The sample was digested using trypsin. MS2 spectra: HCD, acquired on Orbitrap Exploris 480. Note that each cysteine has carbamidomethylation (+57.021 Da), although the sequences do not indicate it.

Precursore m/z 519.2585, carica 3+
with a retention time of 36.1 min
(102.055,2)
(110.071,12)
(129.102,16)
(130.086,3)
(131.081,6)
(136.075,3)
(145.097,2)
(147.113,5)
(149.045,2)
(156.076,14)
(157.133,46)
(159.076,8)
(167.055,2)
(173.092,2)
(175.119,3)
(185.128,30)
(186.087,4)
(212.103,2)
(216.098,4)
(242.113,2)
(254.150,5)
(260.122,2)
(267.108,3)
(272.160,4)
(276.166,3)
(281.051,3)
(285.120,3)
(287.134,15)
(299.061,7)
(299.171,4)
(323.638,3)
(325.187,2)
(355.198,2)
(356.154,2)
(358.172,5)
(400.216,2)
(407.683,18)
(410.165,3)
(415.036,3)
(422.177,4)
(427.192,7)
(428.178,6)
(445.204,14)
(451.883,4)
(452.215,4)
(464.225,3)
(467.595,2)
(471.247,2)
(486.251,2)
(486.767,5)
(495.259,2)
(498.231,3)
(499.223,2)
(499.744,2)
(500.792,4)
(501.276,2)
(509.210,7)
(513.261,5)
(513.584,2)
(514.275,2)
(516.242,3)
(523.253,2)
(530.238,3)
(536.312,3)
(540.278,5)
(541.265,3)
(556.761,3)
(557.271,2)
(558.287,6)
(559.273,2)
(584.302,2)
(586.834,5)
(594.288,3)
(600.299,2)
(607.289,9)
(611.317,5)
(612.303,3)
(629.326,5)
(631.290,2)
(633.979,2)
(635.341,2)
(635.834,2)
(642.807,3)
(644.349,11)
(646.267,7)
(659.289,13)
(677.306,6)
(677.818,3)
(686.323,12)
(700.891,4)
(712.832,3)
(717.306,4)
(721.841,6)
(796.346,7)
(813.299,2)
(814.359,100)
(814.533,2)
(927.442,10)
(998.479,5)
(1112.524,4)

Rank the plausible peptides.
LASATNAIPAHSHEH (confidence 0.99)

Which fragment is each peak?
* 156.08 = y1
* 285.12 = y2
* 422.18 = y3
* 509.21 = y4
* 646.27 = y5
* 323.64 = y5 2+
* 717.31 = y6
* 814.36 = y7
* 407.68 = y7 2+
* 927.44 = y8
* 464.23 = y8 2+
* 998.48 = y9
* 499.74 = y9 2+
* 1112.52 = y10
* 556.76 = y10 2+
* 607.29 = y11 2+
* 642.81 = y12 2+
* 686.32 = y13 2+
* 721.84 = y14 2+
* 185.13 = b2
* 272.16 = b3
* 558.29 = b6
* 629.33 = b7
* 267.11 = y2-H2O
* 796.35 = y7-H2O
* 712.83 = y14-H2O 2+
* 254.15 = b3-H2O
* 325.19 = b4-H2O
* 540.28 = b6-H2O
* 541.27 = b6-NH3
* 611.32 = b7-H2O
* 612.30 = b7-NH3
* 157.13 = a2
* 513.58 = p-NH3 3+
* 131.08 = int AS-CO
* 145.10 = int AT-CO
* 159.08 = int AS
* 173.09 = int AT
* 186.09 = int NA
* 216.10 = int TN
* 242.11 = int SAT-H2O
* 260.12 = int SAT
* 287.13 = int ATN
* 299.17 = int NAI
* 358.17 = int ATNA
* 400.22 = int TNAI
* 659.29 = int PAHSHE
* 102.06 = E immonium
* 110.07 = H immonium

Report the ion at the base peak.
Peak m/z 814.359 -> y7: the last 7 residues (PAHSHEH), charge 1+.

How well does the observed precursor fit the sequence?
Error in ppm: -0.1 (calculated m/z 519.2586).